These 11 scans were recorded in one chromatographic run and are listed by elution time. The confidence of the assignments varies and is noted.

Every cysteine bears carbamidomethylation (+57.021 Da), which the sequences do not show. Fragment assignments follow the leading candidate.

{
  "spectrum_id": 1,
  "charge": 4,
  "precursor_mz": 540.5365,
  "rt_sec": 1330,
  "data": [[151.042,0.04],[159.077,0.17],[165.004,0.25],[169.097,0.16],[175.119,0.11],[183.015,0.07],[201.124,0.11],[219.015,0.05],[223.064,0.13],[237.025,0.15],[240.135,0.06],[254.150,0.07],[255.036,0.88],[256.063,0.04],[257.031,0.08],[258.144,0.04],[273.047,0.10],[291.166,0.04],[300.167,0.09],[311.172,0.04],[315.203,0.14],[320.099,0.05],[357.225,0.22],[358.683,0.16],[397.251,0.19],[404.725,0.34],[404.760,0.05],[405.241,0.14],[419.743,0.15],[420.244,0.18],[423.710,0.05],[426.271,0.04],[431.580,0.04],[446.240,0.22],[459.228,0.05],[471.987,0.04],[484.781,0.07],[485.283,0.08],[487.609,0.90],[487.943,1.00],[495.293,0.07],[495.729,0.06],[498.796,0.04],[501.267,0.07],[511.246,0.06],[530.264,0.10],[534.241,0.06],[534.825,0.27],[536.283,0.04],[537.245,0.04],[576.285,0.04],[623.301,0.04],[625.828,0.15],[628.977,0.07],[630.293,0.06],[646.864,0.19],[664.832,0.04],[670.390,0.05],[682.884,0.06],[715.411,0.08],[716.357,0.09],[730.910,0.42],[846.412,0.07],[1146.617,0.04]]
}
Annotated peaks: none made
Possible identities: unidentified

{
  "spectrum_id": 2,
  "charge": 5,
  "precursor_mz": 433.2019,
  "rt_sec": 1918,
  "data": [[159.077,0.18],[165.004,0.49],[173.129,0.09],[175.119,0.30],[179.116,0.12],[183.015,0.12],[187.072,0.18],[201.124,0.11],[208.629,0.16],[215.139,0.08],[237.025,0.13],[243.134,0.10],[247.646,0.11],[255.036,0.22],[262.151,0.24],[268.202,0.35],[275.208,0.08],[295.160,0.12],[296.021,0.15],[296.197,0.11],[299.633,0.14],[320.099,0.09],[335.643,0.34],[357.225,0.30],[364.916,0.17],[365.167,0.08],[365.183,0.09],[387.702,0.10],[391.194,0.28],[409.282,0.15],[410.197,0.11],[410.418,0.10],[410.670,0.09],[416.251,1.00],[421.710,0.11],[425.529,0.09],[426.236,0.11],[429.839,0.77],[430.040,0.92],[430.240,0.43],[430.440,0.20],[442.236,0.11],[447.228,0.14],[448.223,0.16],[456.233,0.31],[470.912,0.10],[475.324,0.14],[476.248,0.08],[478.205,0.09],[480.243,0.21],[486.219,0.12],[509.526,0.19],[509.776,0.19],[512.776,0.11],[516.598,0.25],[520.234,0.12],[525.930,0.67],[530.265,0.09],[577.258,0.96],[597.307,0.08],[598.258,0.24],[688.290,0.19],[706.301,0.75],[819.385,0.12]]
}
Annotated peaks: [(175.12, "y1"), (262.15, "y2"), (391.19, "y3"), (520.23, "y4"), (706.30, "y6"), (819.39, "y7"), (410.20, "y7++"), (688.29, "y13++"), (243.13, "b2"), (215.14, "a2")]
Possible identities: {"ELPTSQKGDDGPDIADEESR at M+3": "85%"}
Share of listed intensity explained: 16%
Protein: Histone-lysine N-methyltransferase 2D (KMT2D, O14686)

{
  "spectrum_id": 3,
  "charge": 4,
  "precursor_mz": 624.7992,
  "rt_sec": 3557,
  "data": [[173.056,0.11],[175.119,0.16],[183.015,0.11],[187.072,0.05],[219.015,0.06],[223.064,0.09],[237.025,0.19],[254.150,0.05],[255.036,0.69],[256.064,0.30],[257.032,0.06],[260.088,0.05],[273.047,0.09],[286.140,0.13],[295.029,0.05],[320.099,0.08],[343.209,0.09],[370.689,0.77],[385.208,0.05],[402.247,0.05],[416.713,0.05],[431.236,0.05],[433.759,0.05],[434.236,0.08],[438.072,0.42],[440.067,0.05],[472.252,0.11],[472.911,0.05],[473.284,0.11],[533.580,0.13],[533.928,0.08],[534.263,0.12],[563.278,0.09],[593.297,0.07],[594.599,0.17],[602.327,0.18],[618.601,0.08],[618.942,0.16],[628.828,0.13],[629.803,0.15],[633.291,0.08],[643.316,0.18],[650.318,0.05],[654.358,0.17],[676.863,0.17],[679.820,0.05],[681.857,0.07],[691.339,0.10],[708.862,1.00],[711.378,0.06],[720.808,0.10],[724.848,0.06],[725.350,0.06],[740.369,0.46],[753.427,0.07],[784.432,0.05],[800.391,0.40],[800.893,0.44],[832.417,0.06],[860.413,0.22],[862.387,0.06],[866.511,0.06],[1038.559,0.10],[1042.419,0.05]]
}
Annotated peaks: [(175.12, "y1"), (434.24, "y4"), (563.28, "y5"), (650.32, "y6"), (633.29, "y6-NH3"), (654.36, "b7-H2O"), (711.38, "b8-H2O")]
Possible identities: {"AETLSGLGDSGAAGAAALSSASSETGTR at M+1": "60%"}

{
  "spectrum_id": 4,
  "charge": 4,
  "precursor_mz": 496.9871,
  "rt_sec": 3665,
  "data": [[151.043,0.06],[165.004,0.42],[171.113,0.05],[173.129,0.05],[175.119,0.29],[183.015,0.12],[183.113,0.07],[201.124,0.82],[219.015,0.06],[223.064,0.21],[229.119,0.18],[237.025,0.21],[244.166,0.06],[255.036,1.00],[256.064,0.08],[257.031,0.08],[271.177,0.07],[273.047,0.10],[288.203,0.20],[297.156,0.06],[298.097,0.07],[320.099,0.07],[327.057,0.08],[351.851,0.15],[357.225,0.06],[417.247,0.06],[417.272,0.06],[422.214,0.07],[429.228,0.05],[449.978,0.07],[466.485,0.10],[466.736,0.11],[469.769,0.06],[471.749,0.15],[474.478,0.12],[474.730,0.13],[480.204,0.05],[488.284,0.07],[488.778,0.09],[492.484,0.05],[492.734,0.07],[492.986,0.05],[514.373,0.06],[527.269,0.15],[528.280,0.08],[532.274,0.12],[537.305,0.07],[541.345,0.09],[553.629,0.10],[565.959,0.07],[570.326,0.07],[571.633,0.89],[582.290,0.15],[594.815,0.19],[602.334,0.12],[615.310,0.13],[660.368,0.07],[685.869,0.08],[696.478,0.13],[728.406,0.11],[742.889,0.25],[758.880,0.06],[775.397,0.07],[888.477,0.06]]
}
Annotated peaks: [(175.12, "y1"), (602.33, "b7")]
Possible identities: {"APAPAPPPSGSTSCGDRDSR at M+2": "30%"}

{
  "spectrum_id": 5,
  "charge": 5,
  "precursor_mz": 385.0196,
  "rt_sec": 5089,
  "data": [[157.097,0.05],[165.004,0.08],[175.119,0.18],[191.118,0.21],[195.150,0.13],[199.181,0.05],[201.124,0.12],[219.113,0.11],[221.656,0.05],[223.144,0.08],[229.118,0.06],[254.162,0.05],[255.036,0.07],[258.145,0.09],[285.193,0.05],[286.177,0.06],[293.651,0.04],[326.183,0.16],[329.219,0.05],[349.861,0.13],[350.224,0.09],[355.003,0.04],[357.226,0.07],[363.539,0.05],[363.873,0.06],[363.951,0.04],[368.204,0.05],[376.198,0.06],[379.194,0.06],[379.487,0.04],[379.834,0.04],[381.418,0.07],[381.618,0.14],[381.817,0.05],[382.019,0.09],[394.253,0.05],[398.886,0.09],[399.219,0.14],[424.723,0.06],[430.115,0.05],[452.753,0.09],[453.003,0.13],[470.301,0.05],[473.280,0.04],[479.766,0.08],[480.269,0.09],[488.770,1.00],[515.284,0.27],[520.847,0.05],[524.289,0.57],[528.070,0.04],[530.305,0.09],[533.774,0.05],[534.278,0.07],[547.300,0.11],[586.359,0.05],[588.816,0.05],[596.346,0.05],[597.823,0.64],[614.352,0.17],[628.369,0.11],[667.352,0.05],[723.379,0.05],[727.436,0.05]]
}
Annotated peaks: [(191.12, "y3++"), (723.38, "y7"), (488.77, "y9++"), (326.18, "y9+++"), (524.29, "y10++"), (349.86, "y10+++"), (597.82, "y11++"), (398.89, "y11+++"), (229.12, "b2"), (470.30, "b4"), (286.18, "b5++"), (628.37, "b6"), (727.44, "b7"), (473.28, "b9++"), (479.77, "y9-H2O++"), (515.28, "y10-H2O++"), (588.82, "y11-H2O++"), (667.35, "y13-NH3++"), (201.12, "a2"), (329.22, "a3"), (381.42, "parent-H2O^5"), (381.62, "parent-NH3^5"), (157.10, "internal GV"), (219.11, "internal FA"), (254.16, "internal PR"), (258.15, "internal TGV"), (381.82, "parent-NH3^5 isotope"), (382.02, "parent-NH3^5 2nd isotope"), (480.27, "y9-H2O++ isotope")]
Possible identities: {"LDKLTGVFAPRPSTGPHK": "99%"}
Error: +1.8 ppm
Share of listed intensity explained: 64%

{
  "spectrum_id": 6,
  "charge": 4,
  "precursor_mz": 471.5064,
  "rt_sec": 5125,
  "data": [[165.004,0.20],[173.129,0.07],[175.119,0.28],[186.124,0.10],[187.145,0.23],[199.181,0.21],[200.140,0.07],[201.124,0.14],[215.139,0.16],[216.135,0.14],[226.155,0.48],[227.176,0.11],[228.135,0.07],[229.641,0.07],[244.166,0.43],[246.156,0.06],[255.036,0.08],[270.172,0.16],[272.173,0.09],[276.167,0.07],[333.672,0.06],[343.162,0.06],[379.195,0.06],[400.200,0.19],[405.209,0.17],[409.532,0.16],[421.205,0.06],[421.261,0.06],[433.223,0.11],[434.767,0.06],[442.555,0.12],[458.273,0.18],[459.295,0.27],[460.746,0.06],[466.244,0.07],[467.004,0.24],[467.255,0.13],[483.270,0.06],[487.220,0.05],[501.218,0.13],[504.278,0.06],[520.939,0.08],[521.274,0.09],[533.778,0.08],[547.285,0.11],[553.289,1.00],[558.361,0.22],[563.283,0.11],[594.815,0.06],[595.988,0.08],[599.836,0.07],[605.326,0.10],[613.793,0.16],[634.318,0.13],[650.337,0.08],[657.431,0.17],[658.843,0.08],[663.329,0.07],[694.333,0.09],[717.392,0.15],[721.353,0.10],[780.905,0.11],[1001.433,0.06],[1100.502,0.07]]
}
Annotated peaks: [(244.17, "y2"), (459.30, "y4"), (558.36, "y5"), (657.43, "y6"), (594.82, "y10++"), (658.84, "y11++"), (780.91, "y13++"), (520.94, "y13+++"), (553.29, "y14+++"), (595.99, "y15+++"), (226.16, "b2"), (533.78, "b9++"), (613.79, "b10++"), (409.53, "b10+++"), (663.33, "b11++"), (442.56, "b11+++"), (547.29, "b14+++"), (650.34, "y11-NH3++"), (467.00, "parent-H2O++++"), (216.14, "internal SK"), (694.33, "internal PPFQSH"), (467.26, "parent-H2O++++ isotope"), (521.27, "y13+++ isotope")]
Possible identities: {"PKPPFQSHFCVVSKPK": "99%"}
Error: +2.2 ppm
Share of listed intensity explained: 50%
Protein: DNA polymerase alpha catalytic subunit (POLA1, P09884)

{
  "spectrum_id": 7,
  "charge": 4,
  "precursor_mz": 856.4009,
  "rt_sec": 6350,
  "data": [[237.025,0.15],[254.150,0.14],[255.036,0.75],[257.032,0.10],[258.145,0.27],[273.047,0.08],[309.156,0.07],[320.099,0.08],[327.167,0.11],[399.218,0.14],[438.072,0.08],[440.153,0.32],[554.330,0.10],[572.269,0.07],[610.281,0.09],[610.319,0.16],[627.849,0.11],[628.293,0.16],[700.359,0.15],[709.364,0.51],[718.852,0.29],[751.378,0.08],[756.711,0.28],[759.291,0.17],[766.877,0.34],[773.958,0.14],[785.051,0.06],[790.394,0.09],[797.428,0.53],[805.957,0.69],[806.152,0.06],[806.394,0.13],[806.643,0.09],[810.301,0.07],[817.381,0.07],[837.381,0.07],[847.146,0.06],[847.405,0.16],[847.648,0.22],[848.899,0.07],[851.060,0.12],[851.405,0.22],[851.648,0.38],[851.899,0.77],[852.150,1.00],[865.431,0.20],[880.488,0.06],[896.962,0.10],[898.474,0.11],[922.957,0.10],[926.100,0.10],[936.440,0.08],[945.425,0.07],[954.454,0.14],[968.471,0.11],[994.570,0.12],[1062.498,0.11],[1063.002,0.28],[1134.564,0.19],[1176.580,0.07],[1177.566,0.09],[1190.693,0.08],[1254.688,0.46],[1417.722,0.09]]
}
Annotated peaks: none made
Possible identities: unidentified

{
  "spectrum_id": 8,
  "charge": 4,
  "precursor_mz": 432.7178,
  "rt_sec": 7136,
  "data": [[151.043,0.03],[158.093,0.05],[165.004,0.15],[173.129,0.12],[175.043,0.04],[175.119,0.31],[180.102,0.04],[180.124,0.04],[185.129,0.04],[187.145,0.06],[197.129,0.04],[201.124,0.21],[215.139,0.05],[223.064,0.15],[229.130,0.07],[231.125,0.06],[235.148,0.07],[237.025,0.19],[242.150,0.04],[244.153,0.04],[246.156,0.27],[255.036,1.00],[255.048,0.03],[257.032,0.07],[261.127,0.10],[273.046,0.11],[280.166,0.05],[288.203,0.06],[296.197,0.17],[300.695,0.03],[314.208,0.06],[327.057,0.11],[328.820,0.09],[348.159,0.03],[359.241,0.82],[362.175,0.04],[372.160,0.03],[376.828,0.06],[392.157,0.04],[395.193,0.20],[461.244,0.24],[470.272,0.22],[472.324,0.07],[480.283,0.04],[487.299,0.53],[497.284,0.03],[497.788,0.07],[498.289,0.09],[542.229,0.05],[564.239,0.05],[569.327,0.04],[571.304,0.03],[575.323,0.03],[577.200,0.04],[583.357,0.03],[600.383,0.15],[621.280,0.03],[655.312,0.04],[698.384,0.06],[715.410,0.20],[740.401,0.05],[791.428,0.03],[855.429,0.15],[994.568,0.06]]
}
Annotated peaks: [(175.12, "y1"), (288.20, "y2"), (359.24, "y3"), (180.12, "y3++"), (487.30, "y4"), (244.15, "y4++"), (600.38, "y5"), (300.70, "y5++"), (261.13, "b2"), (348.16, "b3"), (158.09, "y1-NH3"), (470.27, "y4-NH3"), (583.36, "y5-NH3"), (197.13, "b2-CH4SO")]
Possible identities: {"LM[Oxidation]SDLSAYGSSIQALR": "85%"}
Error: -8.0 ppm
Share of listed intensity explained: 33%
Protein: Spectrin alpha chain, non-erythrocytic 1 (SPTAN1, Q13813)

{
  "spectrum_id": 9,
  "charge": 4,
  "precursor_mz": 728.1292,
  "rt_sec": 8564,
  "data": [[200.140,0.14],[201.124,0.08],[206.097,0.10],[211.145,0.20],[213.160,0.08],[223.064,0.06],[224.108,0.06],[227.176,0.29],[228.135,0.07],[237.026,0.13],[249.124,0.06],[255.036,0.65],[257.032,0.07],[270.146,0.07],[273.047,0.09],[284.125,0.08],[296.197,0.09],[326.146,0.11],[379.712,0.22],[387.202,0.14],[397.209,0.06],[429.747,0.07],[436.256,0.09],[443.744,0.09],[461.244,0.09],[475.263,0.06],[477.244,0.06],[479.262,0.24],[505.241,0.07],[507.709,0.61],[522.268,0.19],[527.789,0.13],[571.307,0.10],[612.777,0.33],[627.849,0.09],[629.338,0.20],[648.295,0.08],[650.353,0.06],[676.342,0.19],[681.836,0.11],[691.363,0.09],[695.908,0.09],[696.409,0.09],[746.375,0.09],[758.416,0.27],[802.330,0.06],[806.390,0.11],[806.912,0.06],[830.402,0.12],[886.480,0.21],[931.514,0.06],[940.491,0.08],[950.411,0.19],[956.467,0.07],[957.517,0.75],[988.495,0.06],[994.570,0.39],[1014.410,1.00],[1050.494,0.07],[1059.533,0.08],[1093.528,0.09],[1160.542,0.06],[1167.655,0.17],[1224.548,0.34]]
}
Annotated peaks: [(326.15, "b4"), (522.27, "b6"), (676.34, "b8"), (886.48, "b10"), (957.52, "b11"), (1167.66, "b13"), (505.24, "b6-NH3"), (940.49, "b11-NH3")]
Possible identities: {"GPGNPVPGPLAPLPDYM[Oxidation]SEEKLQEKAR at M+3": "55%"}

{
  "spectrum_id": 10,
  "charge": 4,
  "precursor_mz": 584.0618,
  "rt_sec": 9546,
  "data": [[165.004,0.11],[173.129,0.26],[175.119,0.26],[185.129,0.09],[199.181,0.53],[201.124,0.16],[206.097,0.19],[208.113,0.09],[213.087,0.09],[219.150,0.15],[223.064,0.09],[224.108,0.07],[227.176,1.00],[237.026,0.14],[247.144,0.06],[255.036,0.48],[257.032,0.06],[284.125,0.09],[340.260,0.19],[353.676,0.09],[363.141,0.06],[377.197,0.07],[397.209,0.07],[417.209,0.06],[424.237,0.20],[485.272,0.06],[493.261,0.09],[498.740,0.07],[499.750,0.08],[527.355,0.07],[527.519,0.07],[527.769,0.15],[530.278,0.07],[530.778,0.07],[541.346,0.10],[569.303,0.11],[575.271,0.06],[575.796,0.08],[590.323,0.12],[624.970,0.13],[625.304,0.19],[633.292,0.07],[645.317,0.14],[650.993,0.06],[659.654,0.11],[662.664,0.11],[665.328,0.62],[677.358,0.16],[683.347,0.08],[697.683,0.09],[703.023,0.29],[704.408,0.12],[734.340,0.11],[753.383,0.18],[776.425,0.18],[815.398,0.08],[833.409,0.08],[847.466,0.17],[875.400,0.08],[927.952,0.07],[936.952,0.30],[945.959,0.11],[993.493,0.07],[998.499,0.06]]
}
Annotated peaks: none made
Possible identities: unidentified

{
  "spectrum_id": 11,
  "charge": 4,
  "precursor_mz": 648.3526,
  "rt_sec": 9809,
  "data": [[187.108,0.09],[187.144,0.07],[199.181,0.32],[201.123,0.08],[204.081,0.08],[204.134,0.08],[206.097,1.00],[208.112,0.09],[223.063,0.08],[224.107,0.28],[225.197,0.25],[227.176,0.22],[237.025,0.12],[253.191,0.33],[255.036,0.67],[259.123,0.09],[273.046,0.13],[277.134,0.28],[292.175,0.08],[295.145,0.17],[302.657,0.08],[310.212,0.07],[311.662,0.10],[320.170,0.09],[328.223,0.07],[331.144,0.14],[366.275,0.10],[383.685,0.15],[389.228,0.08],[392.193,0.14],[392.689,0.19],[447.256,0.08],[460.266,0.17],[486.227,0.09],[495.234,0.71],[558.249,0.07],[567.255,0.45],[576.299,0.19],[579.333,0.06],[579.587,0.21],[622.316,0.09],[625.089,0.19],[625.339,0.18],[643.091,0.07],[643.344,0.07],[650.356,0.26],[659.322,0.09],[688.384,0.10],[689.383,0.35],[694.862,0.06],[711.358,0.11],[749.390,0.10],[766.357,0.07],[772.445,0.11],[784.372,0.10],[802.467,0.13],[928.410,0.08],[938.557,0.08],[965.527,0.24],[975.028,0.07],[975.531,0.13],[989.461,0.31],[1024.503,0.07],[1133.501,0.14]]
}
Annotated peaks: [(447.26, "y4"), (576.30, "y5"), (689.38, "y6"), (802.47, "y7"), (965.53, "y8"), (227.18, "b2"), (328.22, "b3"), (694.86, "y12-H2O++"), (310.21, "b3-H2O"), (199.18, "a2")]
Possible identities: {"IITITGTQDQIQNAQYLLQ[Deamidated]NSVK": "85%", "IITITGTQDQIQNAQYLLQN[Deamidated]SVK": "5%"}
The peaks do not settle the modification site.
Error: +6.3 ppm
Share of listed intensity explained: 16%
Protein: Heterogeneous nuclear ribonucleoprotein K (HNRNPK, P61978)

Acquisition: Sample origin: Homo sapiens. Structural interactome profiling of the nuclear pore complex by cross-linking mass spectrometry on intact nuclei isolated from HEK293 cells. Nuclei were cross-linked with an enrichable cross-linker, and the cross-linked peptides were enriched and fractionated before LC-MS. Sample details: run type: fraction series; strain: HEK293; material: isolated nuclei; treatment: cross-linked with Azide-A-DSBSO; dose: 4 mM; extract: DBCO-enriched cross-linked peptides. Digestion protease: trypsin. These are HCD spectra acquired on Orbitrap Exploris 480.